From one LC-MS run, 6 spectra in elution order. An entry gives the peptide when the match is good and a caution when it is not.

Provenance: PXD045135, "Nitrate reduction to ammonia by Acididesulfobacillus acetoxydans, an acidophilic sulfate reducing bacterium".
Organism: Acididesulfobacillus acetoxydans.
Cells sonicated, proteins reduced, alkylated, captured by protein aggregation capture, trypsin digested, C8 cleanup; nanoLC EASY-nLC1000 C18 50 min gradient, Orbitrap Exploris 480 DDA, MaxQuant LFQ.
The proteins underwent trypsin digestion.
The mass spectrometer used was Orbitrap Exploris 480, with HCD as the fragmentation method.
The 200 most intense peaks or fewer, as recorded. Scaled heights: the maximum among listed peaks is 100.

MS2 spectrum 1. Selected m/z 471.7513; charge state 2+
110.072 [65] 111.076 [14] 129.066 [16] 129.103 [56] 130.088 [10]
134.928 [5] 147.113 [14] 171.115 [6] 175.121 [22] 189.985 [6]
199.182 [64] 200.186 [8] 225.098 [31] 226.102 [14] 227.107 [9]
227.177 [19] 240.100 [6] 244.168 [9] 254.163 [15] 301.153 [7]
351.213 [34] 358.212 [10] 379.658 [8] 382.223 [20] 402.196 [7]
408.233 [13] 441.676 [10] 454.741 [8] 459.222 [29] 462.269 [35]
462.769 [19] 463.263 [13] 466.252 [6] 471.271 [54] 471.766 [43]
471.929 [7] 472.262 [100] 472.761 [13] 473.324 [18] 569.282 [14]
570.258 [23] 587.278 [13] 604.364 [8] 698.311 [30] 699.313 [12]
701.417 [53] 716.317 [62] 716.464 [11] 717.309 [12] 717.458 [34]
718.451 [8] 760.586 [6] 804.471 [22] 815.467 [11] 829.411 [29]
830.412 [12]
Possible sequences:
1. LLEQGTD[-18.0106]GK (70%)
2. LLEQGT[-18.0106]DGK (20%)
Same sequence; the site is what is uncertain.
Identified fragments (top candidate): y1-H2O at 129.103 | y1-NH3 at 130.088 | y1 at 147.113 | a2 at 199.182 | a2+i at 200.186 | b2 at 227.177 | y3 at 301.153 | y4 at 402.196 | y5 at 459.222 | y6-NH3 at 570.258 | y6 at 587.278 | y7-H2O at 698.311 | y7-H2O+i at 699.313 | y7 at 716.317 | y8 at 829.411 | y8+i at 830.412

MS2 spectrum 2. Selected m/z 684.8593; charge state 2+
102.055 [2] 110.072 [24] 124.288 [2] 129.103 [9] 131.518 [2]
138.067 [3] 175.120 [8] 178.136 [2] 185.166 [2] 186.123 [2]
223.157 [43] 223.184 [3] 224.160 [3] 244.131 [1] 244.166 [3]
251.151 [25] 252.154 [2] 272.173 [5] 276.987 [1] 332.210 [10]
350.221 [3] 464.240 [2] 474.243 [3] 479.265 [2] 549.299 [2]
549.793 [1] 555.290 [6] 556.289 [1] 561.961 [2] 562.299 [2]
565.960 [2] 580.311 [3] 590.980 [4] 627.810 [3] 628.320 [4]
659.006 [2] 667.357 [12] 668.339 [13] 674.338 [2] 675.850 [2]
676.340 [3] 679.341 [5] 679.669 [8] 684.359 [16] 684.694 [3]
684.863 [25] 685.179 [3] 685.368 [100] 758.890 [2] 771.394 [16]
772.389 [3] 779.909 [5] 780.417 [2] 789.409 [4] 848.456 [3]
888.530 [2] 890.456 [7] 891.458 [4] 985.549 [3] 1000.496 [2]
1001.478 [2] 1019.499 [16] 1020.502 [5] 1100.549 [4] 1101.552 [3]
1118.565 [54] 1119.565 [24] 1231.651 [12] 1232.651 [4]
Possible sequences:
1. HIVETW[+15.9949]LNNAR (75%)
2. other (25%)
Identified fragments: imm(E) at 102.055 | imm(H) at 110.072 | y1 at 175.120 | a2 at 223.157 | a2+i at 224.160 | b2 at 251.151 | b2+i at 252.154 | b3-H2O at 332.210 | b3 at 350.221 | y4 at 474.243 | b4 at 479.265 | b5-H2O at 562.299 | b5 at 580.311 | parent-H2O^2 at 675.850 | parent-NH3^2 at 676.340 | parent^2 at 684.863 | y6 at 789.409 | y7 at 890.456 | y7+i at 891.458 | y8-H2O at 1001.478 | y8 at 1019.499 | y8+i at 1020.502 | y9-H2O at 1100.549 | y9-H2O+i at 1101.552 | y9 at 1118.565 | y9+i at 1119.565 | y10 at 1231.651 | y10+i at 1232.651

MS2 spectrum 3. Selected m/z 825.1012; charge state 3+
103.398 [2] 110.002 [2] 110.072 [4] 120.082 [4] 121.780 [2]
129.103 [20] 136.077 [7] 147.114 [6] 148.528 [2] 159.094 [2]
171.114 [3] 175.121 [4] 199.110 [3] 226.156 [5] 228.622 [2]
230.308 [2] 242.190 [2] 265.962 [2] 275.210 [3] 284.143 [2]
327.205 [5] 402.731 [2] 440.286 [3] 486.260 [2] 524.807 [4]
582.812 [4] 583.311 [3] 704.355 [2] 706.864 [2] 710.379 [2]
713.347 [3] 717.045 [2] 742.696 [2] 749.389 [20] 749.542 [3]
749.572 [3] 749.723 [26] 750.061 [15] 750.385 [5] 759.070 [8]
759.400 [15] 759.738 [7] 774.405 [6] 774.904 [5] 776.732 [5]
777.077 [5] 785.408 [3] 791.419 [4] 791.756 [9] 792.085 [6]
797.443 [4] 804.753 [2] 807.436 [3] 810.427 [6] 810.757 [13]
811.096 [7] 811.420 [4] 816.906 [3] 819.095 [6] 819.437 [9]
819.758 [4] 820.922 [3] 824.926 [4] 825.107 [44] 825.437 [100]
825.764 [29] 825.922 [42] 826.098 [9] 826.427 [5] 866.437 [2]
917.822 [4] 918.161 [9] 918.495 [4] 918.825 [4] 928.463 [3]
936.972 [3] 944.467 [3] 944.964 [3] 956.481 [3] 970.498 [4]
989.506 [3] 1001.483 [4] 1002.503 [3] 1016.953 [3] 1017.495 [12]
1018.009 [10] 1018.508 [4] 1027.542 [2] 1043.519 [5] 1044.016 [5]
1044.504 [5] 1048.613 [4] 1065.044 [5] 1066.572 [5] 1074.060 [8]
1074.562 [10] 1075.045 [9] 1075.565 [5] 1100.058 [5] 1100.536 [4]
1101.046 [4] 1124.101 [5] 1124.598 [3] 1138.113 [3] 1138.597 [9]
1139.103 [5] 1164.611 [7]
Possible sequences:
1. TPKLDELEHGPWPSFVTEIKK with a sodium ion in place of a proton (+21.982 Da) (unlocalised) (40%)
2. other (60%)
Identified fragments: imm(H) at 110.072 | imm(F) at 120.082 | y1-H2O at 129.103 | y1 at 147.114 | imm(W) at 159.094 | a2 at 171.114 | b2 at 199.110 | y2 at 275.210 | b3 at 327.205 | b4 at 440.286 | int. KLDE at 486.260 | y9^2 at 524.807 | int. PKLDE at 583.311 | b12-H2O^2 at 704.355 | b12^2 at 713.347 | y19^3 at 759.070 | y19^3+i at 759.400 | y19^3+2i at 759.738 | y20^3 at 791.419 | y20^3+i at 791.756 | y20^3+2i at 792.085 | b7 at 797.443 | parent-H2O^3 at 819.095 | parent-H2O^3+i at 819.437 | parent^3 at 825.107 | parent^3+i at 825.437 | b16^2 at 928.463 | y17^2 at 1017.495 | b18^2 at 1043.519 | b18^2+i at 1044.016 | y9 at 1048.613 | y18-H2O^2 at 1065.044 | y18^2 at 1074.060 | y18^2+i at 1074.562 | b19^2 at 1100.058 | y19^2 at 1138.113

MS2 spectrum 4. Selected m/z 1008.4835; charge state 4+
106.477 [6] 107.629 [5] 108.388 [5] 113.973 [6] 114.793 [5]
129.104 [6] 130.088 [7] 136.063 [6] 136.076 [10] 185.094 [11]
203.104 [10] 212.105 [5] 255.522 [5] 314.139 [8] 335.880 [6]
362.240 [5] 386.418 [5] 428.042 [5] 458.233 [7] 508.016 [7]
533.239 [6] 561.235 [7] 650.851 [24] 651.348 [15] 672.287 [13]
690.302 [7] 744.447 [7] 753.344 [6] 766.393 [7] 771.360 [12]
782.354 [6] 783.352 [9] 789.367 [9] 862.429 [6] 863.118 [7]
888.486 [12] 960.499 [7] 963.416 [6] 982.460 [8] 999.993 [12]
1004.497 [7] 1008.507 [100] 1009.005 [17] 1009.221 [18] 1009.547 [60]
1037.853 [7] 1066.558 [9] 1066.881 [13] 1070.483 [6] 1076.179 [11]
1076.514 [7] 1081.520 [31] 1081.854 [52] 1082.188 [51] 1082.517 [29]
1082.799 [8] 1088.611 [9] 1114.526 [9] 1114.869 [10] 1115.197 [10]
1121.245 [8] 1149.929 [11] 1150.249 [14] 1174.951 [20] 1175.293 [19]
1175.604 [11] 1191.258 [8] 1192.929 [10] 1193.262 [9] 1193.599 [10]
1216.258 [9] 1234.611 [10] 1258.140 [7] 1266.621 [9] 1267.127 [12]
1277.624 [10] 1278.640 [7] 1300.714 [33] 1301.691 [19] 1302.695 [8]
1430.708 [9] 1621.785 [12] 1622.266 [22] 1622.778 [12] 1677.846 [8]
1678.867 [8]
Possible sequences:
1. TTEEGTAVPDGGYAQGGDINGVELFTEPDSLGSPVWSKK with a sodium ion in place of a proton (+21.982 Da); the site is not settled (40%)
2. other (60%)
Identified fragments: y1-H2O at 129.104 | y1-NH3 at 130.088 | imm(Y) at 136.076 | b2-H2O at 185.094 | b2 at 203.104 | b3-H2O at 314.139 | y3 at 362.240 | int. PDGGYA at 561.235 | y12^2 at 650.851 | y12^2+i at 651.348 | b7-H2O at 672.287 | b7 at 690.302 | y6 at 744.447 | b8-H2O at 771.360 | b8 at 789.367 | y8 at 888.486 | y17^2 at 960.499 | y31^3 at 1081.520 | y31^3+i at 1081.854 | y31^3+2i at 1082.188 | y31^3+3i at 1082.517 | y10 at 1088.611 | y32^3 at 1114.526 | y32^3+i at 1114.869 | y32^3+2i at 1115.197 | y24^2 at 1277.624 | y12 at 1300.714 | y31^2 at 1621.785 | y15 at 1677.846

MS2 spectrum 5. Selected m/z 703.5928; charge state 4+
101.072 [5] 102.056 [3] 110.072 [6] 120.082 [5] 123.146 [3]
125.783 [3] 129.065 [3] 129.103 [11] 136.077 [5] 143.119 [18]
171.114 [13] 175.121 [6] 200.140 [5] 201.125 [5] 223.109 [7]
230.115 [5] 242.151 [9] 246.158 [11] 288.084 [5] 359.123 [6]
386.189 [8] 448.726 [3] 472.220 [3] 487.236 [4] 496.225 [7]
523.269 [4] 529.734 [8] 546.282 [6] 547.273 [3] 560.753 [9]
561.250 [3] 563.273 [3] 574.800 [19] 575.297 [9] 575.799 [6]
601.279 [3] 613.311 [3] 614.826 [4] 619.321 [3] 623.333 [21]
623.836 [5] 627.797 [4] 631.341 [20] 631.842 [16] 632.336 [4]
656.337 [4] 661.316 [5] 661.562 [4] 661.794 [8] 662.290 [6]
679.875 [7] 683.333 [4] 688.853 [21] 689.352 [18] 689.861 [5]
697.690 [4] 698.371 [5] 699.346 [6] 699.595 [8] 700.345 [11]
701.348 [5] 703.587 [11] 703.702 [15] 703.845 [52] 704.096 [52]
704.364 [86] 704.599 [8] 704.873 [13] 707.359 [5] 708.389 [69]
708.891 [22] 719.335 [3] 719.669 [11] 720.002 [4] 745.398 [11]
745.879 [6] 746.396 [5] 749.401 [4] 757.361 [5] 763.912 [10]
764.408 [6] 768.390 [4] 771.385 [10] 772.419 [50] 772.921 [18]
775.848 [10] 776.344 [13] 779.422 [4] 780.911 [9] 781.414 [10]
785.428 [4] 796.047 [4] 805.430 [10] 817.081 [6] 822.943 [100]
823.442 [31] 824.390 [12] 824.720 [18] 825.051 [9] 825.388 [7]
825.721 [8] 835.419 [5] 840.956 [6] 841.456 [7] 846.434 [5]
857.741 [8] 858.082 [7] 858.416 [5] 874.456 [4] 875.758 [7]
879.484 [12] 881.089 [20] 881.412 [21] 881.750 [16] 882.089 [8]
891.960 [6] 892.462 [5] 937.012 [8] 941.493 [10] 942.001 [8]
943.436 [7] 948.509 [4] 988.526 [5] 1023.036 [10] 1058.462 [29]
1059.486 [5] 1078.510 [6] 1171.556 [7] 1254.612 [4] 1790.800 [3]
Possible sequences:
1. AVAVSDIPAEEMALDIGPASAERFASR with a calcium ion in place of two protons (+37.947 Da); the site is not settled (40%)
2. other (60%)
Identified fragments: imm(E) at 102.056 | imm(F) at 120.082 | a2 at 143.119 | b2 at 171.114 | y1 at 175.121 | b3 at 242.151 | y10^2 at 546.282 | y11^2 at 574.800 | y11^2+i at 575.297 | y11^2+2i at 575.799 | y12^2 at 631.341 | y12^2+i at 631.842 | y13^2 at 688.853 | y13^2+i at 689.352 | parent-NH3^4 at 699.346 | parent-NH3^4+i at 699.595 | y20^3 at 719.335 | y14^2 at 745.398 | y15^2 at 780.911 | y15^2+i at 781.414 | y23^3 at 824.390 | y23^3+i at 824.720 | y23^3+2i at 825.051 | y23^3+3i at 825.388 | y16^2 at 846.434 | y25^3 at 881.089 | y20^2 at 1078.510

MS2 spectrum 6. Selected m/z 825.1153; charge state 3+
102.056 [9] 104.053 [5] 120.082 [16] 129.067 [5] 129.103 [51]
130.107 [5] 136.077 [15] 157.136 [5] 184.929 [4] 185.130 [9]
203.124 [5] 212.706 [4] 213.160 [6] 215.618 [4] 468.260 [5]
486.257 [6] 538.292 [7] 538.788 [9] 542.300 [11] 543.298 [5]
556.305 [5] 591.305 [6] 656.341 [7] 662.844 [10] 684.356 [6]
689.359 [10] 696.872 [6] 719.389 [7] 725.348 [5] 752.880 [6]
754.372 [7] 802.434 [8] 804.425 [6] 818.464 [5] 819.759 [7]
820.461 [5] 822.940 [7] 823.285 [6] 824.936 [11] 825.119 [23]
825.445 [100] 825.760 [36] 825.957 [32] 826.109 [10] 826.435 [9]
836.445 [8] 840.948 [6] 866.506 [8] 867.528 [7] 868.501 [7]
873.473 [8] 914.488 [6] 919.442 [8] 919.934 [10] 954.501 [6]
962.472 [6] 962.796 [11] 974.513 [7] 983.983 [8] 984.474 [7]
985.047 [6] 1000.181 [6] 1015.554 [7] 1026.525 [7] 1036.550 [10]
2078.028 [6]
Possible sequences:
1. MVKDVHRDLQ[+0.9840]TIYALFPSGPGK (55%)
2. MVKDVHRDLQTIYALFPSGPGK picked at isotope +1 (15%)
3. MVKDVHR[+0.9840]DLQTIYALFPSGPGK (5%)
4. other (25%)
Identified fragments (top candidate): imm(M) at 104.053 | imm(F) at 120.082 | y1-H2O at 129.103 | y1-H2O+i at 130.107 | imm(Y) at 136.077 | a2 at 203.124 | b9-H2O^2 at 538.788 | y6 at 542.300 | y6+i at 543.298 | b11^2 at 662.844 | y7 at 689.359 | b12^2 at 719.389 | y8 at 802.434 | y15^2 at 804.425 | b14^2 at 836.445 | y9 at 873.473 | y10 at 1036.550